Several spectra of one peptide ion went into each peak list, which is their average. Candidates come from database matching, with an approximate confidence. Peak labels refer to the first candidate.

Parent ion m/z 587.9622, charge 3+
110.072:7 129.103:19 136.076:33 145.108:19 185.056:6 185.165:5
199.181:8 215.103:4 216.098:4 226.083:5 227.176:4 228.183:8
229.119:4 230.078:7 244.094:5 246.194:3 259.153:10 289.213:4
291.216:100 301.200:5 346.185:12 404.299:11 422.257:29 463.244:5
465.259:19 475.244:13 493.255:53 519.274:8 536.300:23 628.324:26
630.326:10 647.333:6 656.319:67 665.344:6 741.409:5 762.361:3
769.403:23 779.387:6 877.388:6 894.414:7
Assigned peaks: 291.216 is y1, 422.257 is y2, 536.300 is y3, 665.344 is y4, 779.387 is y5, 894.414 is y6, 259.153 is b1, 346.185 is b2, 493.255 is b3, 656.319 is b4, 769.403 is b5, 519.274 is y3-NH3, 647.333 is y4-H2O, 762.361 is y5-NH3, 877.388 is y6-NH3, 475.244 is b3-H2O, 465.259 is a3, 628.324 is a4, 741.409 is a5, 215.103 is internal VD, 216.098 is internal NE-CO, 226.083 is internal NE-H2O, 230.078 is internal DN, 244.094 is internal NE, 136.076 is imm Y, 145.108 is tag ion
Proposed sequence: [+144.1021]-NSFYLVDNENMK[+144.1021]
Posterior probability: 99%
Calculated monoisotopic mass: 1760.8647 Da | Backbone bonds with an ion: 11 of 11 | Residues the ladder does not order: none

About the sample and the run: Biological source: Plasmodium falciparum. Fragmentation: HCD.